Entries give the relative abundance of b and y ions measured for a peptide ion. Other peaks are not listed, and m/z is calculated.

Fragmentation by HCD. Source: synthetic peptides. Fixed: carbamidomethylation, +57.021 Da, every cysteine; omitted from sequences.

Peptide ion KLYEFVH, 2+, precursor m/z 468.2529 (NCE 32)
156.077	100	y1
242.186	4	b2
255.145	21	y2
402.214	12	y3
405.250	2	b3
531.256	8	y4
534.292	2	b4
681.361	5	b5
694.320	30	y5
780.429	4	b6
807.404	17	y6

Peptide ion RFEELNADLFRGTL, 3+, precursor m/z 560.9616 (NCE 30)
132.102	48	y1
304.177	8	b2
338.177	5	b5++
353.716	8	y6++
395.198	5	b6++
430.717	13	b7++
433.219	13	b3
446.272	18	y4
562.262	98	b4
593.341	100	y5
675.346	58	b5
696.357	5	b11++
706.425	61	y6
775.392	15	b13++
789.389	52	b6
821.452	57	y7
860.426	9	b7
892.489	29	y8
975.453	31	b8
1006.532	9	y9

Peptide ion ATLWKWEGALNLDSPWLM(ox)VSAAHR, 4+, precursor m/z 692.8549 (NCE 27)
173.092	14	b2
175.119	9	y1
271.146	1	y5++
286.176	2	b3
312.178	8	y2
383.215	9	y3
394.198	3	y7++
450.740	6	y8++
454.252	11	y4
472.255	6	b4
486.751	3	b8++
522.269	8	b9++
541.284	28	y5
543.779	4	y9++
575.963	5	y15+++
578.811	4	b10++
592.306	75	y10++
635.822	47	y11++
640.353	22	y6
692.375	36	b12++
693.335	100	y12++
749.888	28	b13++
766.388	7	y20+++
786.430	5	b6
787.388	25	y7
806.899	44	y14++
828.414	7	y21+++
863.441	7	y15++
866.109	7	y22+++
900.472	14	y8
915.472	5	b7
927.470	4	y17++
972.494	7	b8
991.991	1	y18++
1043.531	31	b9
1085.031	3	y19++
1086.551	3	y9
1156.615	10	b10
1183.604	8	y10
1270.636	8	y11
1385.663	1	y12

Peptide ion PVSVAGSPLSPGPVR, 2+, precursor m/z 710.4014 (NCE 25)
175.119	2	y1
197.128	18	b2
284.160	20	b3
383.229	27	b4
411.745	1	y8++
454.266	20	b5
455.261	2	y9++
511.287	3	b6
519.291	2	y11++
525.314	13	y5
598.320	10	b7
612.346	13	y6
661.875	6	y14++
725.430	2	y7
808.456	3	b9
822.483	45	y8
895.488	6	b10
909.515	11	y9
966.537	54	y10
1037.574	100	y11
1136.642	11	y12
1223.674	36	y13
1245.684	2	b14
1322.743	1	y14

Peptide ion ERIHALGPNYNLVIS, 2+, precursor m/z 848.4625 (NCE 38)
110.071	8	imm. H
219.134	10	y2
286.151	20	b2
389.222	22	b7++
399.235	10	b3
437.748	7	b8++
494.770	100	b9++
536.294	42	b4
576.301	54	b10++
607.331	46	b5
633.323	73	b11++
689.865	18	b12++
720.415	74	b6
777.437	46	b7
874.489	2	b8
988.532	23	b9
1151.596	5	b10
1265.639	16	b11
1378.723	4	b12
1477.791	2	b13